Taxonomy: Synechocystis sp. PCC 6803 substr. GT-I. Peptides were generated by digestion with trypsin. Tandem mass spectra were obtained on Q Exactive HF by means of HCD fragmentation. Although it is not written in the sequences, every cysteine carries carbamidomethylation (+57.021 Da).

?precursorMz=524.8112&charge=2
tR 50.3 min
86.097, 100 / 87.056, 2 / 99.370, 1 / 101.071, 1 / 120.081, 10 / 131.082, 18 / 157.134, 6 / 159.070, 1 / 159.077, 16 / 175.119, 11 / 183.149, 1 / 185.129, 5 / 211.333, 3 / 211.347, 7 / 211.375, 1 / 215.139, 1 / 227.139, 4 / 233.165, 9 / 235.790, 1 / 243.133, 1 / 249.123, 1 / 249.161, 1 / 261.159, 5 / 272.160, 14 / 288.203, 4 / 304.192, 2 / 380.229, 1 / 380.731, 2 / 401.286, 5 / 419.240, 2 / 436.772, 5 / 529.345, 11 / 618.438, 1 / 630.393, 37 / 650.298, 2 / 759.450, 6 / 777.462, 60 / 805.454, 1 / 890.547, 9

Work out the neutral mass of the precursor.
A neutral mass of 1047.608 Da follows from (m/z − 1.00728) × 2.

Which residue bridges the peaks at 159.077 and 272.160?
The interval measures 113.083 and matches leucine or isoleucine (L/I), residue mass 113.084.

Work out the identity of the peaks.
175.12 = y1 +R | 288.20 = y2 +L | 401.29 = y3 +L | 529.35 = y4 +Q | 630.39 = y5 +T | 777.46 = y6 +F | 890.55 = y7 +I | 159.08 = b2 +SA | 272.16 = b3 +I | 759.45 = y6-H2O | 380.23 = y6-H2O++ | 436.77 = y7-H2O++ | 131.08 = a2 | 157.13 = internal AI-CO | 185.13 = internal AI | 233.17 = internal IF-CO | 249.12 = internal FT | 261.16 = internal IF | 86.10 = immonium L/I | 101.07 = immonium Q | 120.08 = immonium F

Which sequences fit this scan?
SAIFTQLLR
Match probability: 99%

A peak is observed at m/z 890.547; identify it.
The peak at m/z 890.547 comes from y7, that is, the last 7 residues (IFTQLLR), charge 1+.

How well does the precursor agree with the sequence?
That is an error of +0.2 ppm, since the calculated m/z is 524.8111.

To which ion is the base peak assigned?
What appears at m/z 86.097 is immonium L/I, namely the immonium ion of leucine or isoleucine.